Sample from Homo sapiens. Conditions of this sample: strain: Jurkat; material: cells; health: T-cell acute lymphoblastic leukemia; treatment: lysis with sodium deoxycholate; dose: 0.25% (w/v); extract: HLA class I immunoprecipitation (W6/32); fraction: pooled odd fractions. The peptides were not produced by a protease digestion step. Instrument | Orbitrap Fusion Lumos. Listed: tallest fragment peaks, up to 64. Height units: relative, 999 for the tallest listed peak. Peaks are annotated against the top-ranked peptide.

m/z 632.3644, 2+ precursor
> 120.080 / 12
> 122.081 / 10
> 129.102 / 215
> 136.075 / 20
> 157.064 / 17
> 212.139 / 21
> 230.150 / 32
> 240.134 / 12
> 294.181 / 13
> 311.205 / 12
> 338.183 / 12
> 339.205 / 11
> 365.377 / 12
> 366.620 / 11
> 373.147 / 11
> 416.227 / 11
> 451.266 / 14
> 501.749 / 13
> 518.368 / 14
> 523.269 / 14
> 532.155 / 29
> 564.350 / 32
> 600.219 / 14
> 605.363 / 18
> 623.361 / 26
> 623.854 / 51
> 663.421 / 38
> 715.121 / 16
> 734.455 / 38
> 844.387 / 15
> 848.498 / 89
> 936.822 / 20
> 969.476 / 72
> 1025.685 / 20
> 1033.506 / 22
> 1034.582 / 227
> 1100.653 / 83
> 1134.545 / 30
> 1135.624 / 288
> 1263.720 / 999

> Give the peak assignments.
mz,ion
338.183,y2 +RY
451.266,y3 +L
564.350,y4 +L
663.421,y5 +V
734.455,y6 +A
848.498,y7 +N
1034.582,y8 +W
1135.624,y9 +T
230.150,b2 +KT
416.227,b3 +W
212.139,b2-18
623.361,precursor-18^2+
623.854,precursor-17^2+
1263.720,precursor
136.075,imm(Y)

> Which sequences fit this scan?
KTWNAVLLRY
Probability correct: 99%
Alternative assignments: n/a

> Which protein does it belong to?
UDP-glucose 4-epimerase (GALE, Q14376), residues 176 to 185.